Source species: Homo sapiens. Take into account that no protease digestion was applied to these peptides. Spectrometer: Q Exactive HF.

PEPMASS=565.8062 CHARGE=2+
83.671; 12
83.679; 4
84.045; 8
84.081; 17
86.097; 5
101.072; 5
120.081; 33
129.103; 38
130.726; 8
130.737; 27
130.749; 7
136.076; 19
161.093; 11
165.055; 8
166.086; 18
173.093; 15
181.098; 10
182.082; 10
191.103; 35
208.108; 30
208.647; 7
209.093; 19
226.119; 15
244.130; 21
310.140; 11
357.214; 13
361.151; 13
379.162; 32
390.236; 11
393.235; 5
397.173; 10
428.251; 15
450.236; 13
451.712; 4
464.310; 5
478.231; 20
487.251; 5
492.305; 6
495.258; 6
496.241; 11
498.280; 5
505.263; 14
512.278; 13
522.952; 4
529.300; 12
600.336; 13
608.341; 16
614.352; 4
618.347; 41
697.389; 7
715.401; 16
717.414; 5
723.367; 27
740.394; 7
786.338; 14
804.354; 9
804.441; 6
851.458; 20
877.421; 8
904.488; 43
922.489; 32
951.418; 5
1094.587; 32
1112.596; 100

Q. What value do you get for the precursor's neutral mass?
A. 1129.598 Da, which is the difference m/z − 1.00728 multiplied by 2.

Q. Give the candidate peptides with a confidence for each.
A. {"QPTSVLDKATA": 0.99}

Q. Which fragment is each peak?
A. y6 618.347, y2 191.103, b2-H2O 208.108, b7-H2O 723.367, y3-H2O 244.130, b8-H2O 851.458, b2-NH3 209.093, immonium K-NH3 84.081, b6-H2O 608.341, y2-H2O 173.093, b2 226.119, internal-LDKA 428.251, y5 505.263, b10-H2O++ 512.278, internal-LDK 357.214, y6-H2O 600.336, b5-NH3 496.241, b3-NH3 310.140, y4 390.236, b4-NH3 397.173, immonium Q-NH3 84.045, b5-H2O 495.258, y8 804.441, y7 717.414, y5-H2O 487.251, immonium L/I 86.097, a1 101.072

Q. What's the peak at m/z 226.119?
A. The signal at m/z 226.119 corresponds to b2, namely the first 2 residues (QP), charge 1+.

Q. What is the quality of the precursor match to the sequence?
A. Theoretical m/z 565.8062; mass error 0.0 ppm.